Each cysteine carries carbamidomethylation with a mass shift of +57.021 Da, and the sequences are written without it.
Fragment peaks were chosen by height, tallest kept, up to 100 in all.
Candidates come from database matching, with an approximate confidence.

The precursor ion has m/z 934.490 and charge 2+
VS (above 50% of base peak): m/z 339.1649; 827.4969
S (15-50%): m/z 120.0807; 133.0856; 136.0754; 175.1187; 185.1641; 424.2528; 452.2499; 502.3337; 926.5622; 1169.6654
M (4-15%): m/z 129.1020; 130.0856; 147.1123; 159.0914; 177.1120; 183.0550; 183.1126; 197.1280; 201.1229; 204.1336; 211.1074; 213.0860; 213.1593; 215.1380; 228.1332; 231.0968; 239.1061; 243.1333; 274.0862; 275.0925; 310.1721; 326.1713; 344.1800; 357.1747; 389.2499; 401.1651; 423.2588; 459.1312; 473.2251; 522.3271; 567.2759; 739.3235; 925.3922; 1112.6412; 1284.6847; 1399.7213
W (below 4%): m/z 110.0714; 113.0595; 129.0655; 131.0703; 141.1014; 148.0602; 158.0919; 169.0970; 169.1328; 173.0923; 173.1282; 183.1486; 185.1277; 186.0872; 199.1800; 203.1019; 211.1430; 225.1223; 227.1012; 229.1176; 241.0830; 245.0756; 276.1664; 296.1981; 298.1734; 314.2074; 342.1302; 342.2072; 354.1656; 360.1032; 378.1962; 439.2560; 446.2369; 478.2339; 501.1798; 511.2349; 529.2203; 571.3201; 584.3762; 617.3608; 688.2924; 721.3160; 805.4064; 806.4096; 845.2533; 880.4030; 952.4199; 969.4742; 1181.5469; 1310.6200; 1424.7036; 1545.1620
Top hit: QVQIDDGWVPLDILTR, 0.90
PTMs: none | Elemental formula: C84H134N22O26 | Theoretical neutral mass: 1866.9840 Da | Share of listed intensity explained: 54% | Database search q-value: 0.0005 | From protein: La protein homolog (LOC118273541, A0A2H1VAV5) | Position in protein: 54-69 | Taxon: Spodoptera frugiperda | Measured neutral mass: 1866.965 Da | Peptide ends: one end was not made by the enzyme
Annotated peaks: y(7) at 827.4969; b(3)-NH3 at 339.1649; y(8) at 926.5622; y(1) at 175.1187; y(4) at 502.3337; b(4)-NH3 at 452.2499; y(10) at 1169.6654; b(2)-NH3 at 211.1074; y(12) at 1399.7213; y(11) at 1284.6847; internal VP at 197.1280; internal IDDG at 401.1651; internal PLD at 326.1713; b(5)-NH3 at 567.2759; b(7)-NH3 at 739.3235; internal LT at 215.1380; imm W at 159.0914; internal QID at 357.1747; y(3) at 389.2499; b(2) at 228.1332; internal ID-CO at 201.1229; y(9) at 1112.6412; internal ID at 229.1176; internal PLDI at 439.2560; y(2) at 276.1664; y(5) at 617.3608; internal PL-CO at 183.1486; y(1)-NH3 at 158.0919; internal PL at 211.1430; internal VP-CO at 169.1328

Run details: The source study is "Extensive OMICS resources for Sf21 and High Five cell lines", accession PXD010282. Organisms in this study: Spodoptera frugiperda and Trichoplusia ni. The digesting enzyme was trypsin. Peaks come from MaxQuant's processed lists, in which most multiply charged fragments are given as 1+.